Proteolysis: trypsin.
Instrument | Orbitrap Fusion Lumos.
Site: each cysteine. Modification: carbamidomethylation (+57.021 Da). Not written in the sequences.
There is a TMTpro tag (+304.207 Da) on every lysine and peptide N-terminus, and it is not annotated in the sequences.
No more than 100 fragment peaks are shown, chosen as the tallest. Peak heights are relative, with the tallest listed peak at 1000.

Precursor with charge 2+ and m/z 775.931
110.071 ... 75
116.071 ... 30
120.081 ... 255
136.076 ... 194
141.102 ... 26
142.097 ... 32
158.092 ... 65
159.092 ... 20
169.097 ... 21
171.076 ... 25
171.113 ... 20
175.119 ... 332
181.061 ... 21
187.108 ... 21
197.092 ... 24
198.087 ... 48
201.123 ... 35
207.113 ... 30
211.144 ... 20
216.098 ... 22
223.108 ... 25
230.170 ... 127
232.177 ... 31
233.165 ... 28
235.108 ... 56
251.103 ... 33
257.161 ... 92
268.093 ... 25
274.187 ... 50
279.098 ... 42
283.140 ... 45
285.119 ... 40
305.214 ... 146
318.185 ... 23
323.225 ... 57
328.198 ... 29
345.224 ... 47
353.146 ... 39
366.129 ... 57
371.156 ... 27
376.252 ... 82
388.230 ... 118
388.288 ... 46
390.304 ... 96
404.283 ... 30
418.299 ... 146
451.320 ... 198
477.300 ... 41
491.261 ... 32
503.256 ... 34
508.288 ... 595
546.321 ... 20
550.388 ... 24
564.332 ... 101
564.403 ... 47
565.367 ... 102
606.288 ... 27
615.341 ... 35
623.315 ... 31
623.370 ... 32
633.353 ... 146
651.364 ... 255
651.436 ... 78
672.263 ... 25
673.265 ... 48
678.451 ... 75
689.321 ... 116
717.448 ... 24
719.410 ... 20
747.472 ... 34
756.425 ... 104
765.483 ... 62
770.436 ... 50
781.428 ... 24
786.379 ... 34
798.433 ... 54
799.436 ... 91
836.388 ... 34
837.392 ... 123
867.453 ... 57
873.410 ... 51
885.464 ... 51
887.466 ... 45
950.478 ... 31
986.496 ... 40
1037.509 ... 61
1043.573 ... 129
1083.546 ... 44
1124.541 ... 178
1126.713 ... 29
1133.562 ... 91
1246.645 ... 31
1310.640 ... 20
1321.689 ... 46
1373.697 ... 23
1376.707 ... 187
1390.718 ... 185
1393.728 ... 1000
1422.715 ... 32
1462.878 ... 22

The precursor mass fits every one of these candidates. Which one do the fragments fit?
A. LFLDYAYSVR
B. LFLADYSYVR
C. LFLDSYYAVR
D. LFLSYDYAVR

Answer: D, LFLSYDYAVR. Matched fragment ions of the b and y series: 8 for A, 8 for B, 11 for C and 14 for D.

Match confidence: very high
Peak identities: [(120.081, "immonium F"), (136.076, "immonium Y"), (158.092, "y(1)-17"), (175.119, "y(1)"), (257.161, "y(2)-17"), (274.187, "y(2)"), (305.214, "cleaved tag"), (328.198, "y(3)-17"), (345.224, "y(3)"), (366.129, "int. SYD"), (390.304, "a(1)"), (418.299, "b(1)"), (491.261, "y(4)-17"), (508.288, "y(4)"), (565.367, "b(2)"), (606.288, "y(5)-17"), (623.315, "y(5)"), (678.451, "b(3)"), (747.472, "b(4)-18"), (765.483, "b(4)"), (786.379, "y(6)"), (873.410, "y(7)"), (986.496, "y(8)"), (1043.573, "b(6)"), (1133.562, "y(9)")]